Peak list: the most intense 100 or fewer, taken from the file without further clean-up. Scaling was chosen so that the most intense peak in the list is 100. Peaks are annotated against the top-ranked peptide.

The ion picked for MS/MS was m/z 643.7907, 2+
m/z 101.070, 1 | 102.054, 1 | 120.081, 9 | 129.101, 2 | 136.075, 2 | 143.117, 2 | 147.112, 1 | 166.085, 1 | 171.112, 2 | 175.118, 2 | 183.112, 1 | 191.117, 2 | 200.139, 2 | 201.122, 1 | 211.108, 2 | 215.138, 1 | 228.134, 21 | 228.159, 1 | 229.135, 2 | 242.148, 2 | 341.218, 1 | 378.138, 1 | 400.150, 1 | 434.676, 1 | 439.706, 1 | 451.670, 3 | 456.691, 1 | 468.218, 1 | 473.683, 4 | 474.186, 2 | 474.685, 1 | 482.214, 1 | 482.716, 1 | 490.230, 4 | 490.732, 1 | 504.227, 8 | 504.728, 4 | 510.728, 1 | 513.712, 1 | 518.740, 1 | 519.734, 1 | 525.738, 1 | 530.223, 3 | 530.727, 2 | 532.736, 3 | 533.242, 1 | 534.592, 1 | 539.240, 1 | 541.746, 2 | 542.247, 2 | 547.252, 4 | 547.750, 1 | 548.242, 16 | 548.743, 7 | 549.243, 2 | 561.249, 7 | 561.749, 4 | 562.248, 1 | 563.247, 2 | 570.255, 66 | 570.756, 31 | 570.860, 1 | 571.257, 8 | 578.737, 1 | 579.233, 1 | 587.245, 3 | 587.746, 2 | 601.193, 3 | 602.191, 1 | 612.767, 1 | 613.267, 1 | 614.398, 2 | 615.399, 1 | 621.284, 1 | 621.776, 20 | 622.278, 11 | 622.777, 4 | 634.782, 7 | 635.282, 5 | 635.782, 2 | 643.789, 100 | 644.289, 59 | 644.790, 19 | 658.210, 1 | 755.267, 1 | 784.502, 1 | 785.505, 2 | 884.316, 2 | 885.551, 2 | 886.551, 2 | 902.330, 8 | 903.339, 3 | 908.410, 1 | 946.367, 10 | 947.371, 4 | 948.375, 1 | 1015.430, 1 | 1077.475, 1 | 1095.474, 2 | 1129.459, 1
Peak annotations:
120.081 → immonium F
166.085 → y1+
200.139 → a2+
211.108 → b2-NH3+
228.134 → b2+
229.135 → b2+ 13C
341.218 → b3+
601.193 → y6+
602.191 → y6+ 13C
634.782 → p-H2O++
635.282 → p-H2O++ 13C
635.782 → p-H2O++ 13C2
643.789 → p++
644.289 → p++ 13C
644.790 → p++ 13C2
946.367 → y9+
947.371 → y9+ 13C
948.375 → y9+ 13C2
Putative peptide: LNIPFTPGEGGF, carrying a calcium ion in place of two protons (+37.947 Da) at an undetermined site
Reliability: 40%

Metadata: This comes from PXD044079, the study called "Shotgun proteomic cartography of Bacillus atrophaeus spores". Species sampled: Bacillus atrophaeus ATCC 9372. The sample was digested using trypsin. MS/MS acquired on Q Exactive HF.